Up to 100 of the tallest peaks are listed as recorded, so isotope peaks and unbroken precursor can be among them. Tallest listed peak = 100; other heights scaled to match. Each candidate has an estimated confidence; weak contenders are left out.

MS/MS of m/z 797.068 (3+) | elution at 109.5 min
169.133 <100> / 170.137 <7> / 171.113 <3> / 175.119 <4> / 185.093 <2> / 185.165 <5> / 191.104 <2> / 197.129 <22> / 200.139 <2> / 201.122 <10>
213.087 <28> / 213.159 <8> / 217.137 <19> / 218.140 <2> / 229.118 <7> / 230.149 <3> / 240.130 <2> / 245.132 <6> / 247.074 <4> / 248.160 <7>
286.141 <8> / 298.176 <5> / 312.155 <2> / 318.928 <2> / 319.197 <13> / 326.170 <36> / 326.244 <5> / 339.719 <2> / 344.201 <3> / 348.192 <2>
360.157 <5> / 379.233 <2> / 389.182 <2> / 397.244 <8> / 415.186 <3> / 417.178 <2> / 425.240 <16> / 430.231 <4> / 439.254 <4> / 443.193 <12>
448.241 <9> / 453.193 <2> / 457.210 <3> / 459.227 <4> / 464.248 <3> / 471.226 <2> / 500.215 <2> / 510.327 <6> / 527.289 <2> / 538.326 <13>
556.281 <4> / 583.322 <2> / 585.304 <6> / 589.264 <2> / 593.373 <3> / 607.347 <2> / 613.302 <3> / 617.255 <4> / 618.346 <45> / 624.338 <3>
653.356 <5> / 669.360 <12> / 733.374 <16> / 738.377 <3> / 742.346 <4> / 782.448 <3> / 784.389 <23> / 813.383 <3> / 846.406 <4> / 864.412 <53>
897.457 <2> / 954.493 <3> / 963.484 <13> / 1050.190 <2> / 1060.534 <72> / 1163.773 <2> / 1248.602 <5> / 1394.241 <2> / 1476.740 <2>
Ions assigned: 248.16 = y(2) +TK; 319.20 = y(3) +A; 448.24 = y(4) +E; 618.35 = y(6) +GL; 733.37 = y(7) +D; 864.41 = y(8) +M; 963.48 = y(9) +V; 1060.53 = y(10) +P; 1248.60 = y(12) +GM; 245.13 = b(2) +LM; 457.21 = b(4) +PD; 669.36 = b(6) +IV; 782.45 = b(7) +L; 230.15 = y(2)-H2O; 430.23 = y(4)-H2O; 846.41 = y(8)-H2O; 217.14 = a(2); 286.14 = internal-DIG; 326.17 = internal-PDI; 326.24 = internal-IVL; 344.20 = internal-VLM; 360.16 = internal-LMD; 417.18 = internal-MDIG; 425.24 = internal-PDIV; 443.19 = internal-PVMD; 459.23 = internal-VLMD; 500.22 = internal-PVMDG; 538.33 = internal-PDIVL; 613.30 = internal-PVMDGL; 218.14 = a(2) M+1
Putative peptide: LMPDIVLMDIGMPVMDGLEATK - near certain, 98%
Modifications: none | Monoisotopic mass: 2388.1813 Da | Share of listed intensity explained: 55% | Source protein: Bacterial regulatory s, luxR family protein (BG04_173, A0A0B6AWH2) | Protein's organism: Priestia megaterium | Observed mass: 2388.182 Da

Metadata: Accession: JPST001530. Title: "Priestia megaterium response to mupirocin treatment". This sample is of Priestia megaterium NBRC 15308 = ATCC 14581 origin. Conditions of this sample: strain: NBRC 15308 (ATCC 14581). Digested with trypsin. Acquired on Q Exactive.